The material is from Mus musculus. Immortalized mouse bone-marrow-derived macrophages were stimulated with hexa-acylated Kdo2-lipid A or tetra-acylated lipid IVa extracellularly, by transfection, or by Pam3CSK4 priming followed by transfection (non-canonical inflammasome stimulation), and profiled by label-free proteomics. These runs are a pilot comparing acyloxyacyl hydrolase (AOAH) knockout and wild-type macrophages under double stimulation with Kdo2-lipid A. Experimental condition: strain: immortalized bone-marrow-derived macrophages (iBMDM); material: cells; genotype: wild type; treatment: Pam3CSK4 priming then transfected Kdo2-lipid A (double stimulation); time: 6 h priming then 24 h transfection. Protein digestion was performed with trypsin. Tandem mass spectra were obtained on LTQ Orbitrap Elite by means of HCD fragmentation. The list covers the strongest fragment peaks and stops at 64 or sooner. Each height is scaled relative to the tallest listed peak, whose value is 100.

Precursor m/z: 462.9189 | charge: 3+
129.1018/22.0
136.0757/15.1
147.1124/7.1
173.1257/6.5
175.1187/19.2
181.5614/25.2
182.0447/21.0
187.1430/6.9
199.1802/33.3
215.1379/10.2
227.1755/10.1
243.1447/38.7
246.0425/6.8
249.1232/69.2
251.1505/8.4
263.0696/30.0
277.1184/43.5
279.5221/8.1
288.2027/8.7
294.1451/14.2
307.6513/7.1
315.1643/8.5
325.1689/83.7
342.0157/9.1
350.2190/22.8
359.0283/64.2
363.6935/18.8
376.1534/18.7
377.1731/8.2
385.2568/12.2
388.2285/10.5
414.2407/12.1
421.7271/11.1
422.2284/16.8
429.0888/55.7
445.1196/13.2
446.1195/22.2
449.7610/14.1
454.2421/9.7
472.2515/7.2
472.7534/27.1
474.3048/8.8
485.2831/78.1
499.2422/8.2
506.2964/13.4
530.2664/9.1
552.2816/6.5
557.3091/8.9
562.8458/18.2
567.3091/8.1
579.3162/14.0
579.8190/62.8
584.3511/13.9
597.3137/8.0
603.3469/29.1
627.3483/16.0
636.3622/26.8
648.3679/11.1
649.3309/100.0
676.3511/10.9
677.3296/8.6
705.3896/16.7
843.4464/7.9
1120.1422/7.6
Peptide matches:
1) DM[Oxidation]LLAN[Deamidated]KVPAAAR - secure, 99%
Modifications: oxidation on M2 and deamidation on N6; Mass error: +0.9 ppm; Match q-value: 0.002; Protein's organism: Mus musculus; Order not fixed by the main ion series: N6-K7
Annotation:
y1 175.12
y5++ 243.14
b2 263.07
int. AN[Deamidated]K 315.16
b3 376.15
y4 388.23
y8++ 414.24
y9++ 449.76
y5 485.28
y10++ 506.30
y11++ 562.85
y6 584.35
y12++ 636.36